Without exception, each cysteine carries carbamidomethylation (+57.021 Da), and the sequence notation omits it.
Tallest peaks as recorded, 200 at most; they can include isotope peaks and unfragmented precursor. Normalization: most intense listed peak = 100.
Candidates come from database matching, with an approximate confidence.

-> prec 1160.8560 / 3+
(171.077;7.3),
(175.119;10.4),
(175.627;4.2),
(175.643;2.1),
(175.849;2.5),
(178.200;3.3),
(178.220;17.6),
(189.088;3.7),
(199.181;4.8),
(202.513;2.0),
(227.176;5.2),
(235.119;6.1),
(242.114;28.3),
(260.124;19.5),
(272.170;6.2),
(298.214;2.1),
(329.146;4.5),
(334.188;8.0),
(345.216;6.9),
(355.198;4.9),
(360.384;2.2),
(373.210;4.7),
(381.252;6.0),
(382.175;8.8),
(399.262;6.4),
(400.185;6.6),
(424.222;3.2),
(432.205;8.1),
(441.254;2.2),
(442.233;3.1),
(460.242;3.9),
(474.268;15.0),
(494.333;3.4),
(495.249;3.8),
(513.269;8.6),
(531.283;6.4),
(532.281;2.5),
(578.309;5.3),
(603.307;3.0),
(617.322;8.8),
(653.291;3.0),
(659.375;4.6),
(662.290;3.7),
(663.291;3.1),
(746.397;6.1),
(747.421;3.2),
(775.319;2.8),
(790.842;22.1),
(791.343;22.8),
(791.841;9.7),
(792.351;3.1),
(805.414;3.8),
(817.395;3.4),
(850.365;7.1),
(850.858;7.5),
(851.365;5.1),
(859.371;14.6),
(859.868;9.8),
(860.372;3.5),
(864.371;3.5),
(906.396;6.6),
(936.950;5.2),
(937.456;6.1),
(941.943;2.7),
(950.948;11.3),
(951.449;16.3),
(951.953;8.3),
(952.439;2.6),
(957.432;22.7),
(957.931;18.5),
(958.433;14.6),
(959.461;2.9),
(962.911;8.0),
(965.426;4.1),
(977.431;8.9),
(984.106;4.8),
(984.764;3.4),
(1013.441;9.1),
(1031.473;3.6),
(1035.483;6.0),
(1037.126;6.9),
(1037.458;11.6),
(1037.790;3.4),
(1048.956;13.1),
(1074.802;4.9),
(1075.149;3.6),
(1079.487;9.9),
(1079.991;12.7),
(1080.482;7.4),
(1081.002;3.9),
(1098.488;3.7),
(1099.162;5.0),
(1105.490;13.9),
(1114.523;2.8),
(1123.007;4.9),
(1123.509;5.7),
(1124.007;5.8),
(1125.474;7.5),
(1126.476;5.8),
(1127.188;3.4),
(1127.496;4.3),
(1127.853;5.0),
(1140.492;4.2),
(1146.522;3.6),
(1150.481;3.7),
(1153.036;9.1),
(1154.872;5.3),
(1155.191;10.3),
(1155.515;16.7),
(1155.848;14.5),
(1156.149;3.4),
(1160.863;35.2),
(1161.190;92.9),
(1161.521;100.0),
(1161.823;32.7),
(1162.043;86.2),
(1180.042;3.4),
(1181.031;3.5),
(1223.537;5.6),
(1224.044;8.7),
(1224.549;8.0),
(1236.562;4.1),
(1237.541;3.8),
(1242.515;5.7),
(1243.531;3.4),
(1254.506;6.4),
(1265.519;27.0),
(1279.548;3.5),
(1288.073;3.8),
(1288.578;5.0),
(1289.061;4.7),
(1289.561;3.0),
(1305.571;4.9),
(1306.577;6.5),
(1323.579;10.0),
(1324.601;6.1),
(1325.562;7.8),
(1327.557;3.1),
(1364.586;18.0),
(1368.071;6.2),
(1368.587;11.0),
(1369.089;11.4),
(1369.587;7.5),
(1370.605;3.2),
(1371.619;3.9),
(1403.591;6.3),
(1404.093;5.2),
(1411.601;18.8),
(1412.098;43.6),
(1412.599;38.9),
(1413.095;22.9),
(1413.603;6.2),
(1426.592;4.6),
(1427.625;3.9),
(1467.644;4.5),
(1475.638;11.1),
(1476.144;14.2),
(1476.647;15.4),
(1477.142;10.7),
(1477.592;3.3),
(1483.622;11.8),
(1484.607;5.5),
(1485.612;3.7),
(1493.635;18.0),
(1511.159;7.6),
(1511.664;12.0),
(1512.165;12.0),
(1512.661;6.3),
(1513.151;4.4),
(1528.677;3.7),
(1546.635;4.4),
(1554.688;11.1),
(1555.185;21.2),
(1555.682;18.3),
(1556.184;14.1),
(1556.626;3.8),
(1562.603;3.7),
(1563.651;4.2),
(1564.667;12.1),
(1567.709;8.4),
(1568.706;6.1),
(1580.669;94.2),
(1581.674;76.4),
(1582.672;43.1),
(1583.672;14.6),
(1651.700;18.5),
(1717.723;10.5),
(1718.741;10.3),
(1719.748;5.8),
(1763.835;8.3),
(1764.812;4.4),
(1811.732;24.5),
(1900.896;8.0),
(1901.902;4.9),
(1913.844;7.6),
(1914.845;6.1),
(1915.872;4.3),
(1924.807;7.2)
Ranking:
#1 TSALSAKSCESNSPFPVHPGTAECCTTEGLER (confidence 99%)
PTMs: only the fixed ones; Elemental formula: C142H226N42O54S3; Calculated mass: 3479.5392 Da; Precursor mass error: +2.0 ppm; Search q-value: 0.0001; From protein: Vitamin D-binding protein (GC, F6WR51); Location: 104-135; Taxon: Macaca mulatta; Stretches of unproven order: T1-S2, P14-F15, P16-V17, G29-E31
Fragment matches:
- parent+++ 13C2, 1161.521
- y14, 1580.669
- parent+++ 13C, 1161.190
- y14 13C, 1581.674
- y25++ 13C, 1412.098
- y14 13C2, 1582.672
- y25++ 13C2, 1412.599
- parent+++, 1160.863
- b3-H2O, 242.114
- y25++ 13C3, 1413.095
- y14++ 13C, 791.343
- y17++, 957.432
- y14++, 790.842
- y28++ 13C, 1555.185
- b3, 260.124
- y25++, 1411.601
- y17++ 13C, 957.931
- y28++ 13C2, 1555.682
- b18++ 13C, 951.449
- y26++ 13C2, 1476.647
- y4, 474.268
- y14 13C3, 1583.672
- y15++, 859.371
- y17++ 13C2, 958.433
- y26++ 13C, 1476.144
- y28++ 13C3, 1556.184
- b11-NH3, 1105.490
- y19++ 13C, 1079.991
- y27++ 13C, 1511.664
- y27++ 13C2, 1512.165
- y13, 1483.622
- b18++, 950.948
- y26++, 1475.638
- y28++, 1554.688
- y26++ 13C3, 1477.142
- y15, 1717.723
- y1, 175.119
- y15 13C, 1718.741
- parent-NH3+++, 1155.191
- b13, 1323.579
- y19++, 1079.487
- y15++ 13C, 859.868
- y14++ 13C2, 791.841
- y22++ 13C, 1224.044
- b6-H2O, 513.269
- b15, 1567.709
- b18++ 13C2, 951.953
- b17, 1763.835
- y22++ 13C2, 1224.549
- b18, 1900.896
- internal PVH, 334.188
- y11, 1325.562
- y27++, 1511.159
- y17, 1913.844
- y9, 1125.474
- b2-H2O, 171.077
- y15-H2O++, 850.365
- a4, 345.216
- b13-NH3, 1306.577
- y10, 1254.506
- b6, 531.283
- y27++ 13C3, 1512.661
- b14-NH3, 1403.591
- y24++, 1368.071
- b15 13C, 1568.706
- internal HP, 235.119
- y17 13C, 1914.845
- b8, 746.397
- b10, 1035.483
- y20++ 13C2, 1124.007
- y15 13C2, 1719.748
- y9 13C, 1126.476
- y20++ 13C, 1123.509
- y22++, 1223.537
- internal PFPVH, 578.309
- parent-H2O+++, 1154.872
- y23++ 13C, 1288.578
- b4-H2O, 355.198
- b13-H2O, 1305.571
- y20++, 1123.007
- b18 13C, 1901.902
- b4, 373.210
- y12, 1426.592
- b7, 659.375
- y14-NH3, 1563.651
- b12, 1236.562
- y8, 965.426
- b5, 460.242
- y7, 805.414
- y23++, 1288.073
- b2, 189.088
- b13++, 662.290
- y15++ 13C2, 860.372
- y23-NH3++, 1279.548
- y21++, 1180.042
- b5-H2O, 442.233
- b13-H2O++, 653.291
- y5, 603.307
- b18-H2O++, 941.943
- internal PFPV, 441.254

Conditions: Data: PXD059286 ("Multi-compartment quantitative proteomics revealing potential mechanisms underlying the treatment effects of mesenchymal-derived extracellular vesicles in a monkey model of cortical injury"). In terms of species, the sample is from Macaca mulatta. The peptides come from proteins digested with trypsin. Measured on Orbitrap Fusion Lumos (HCD).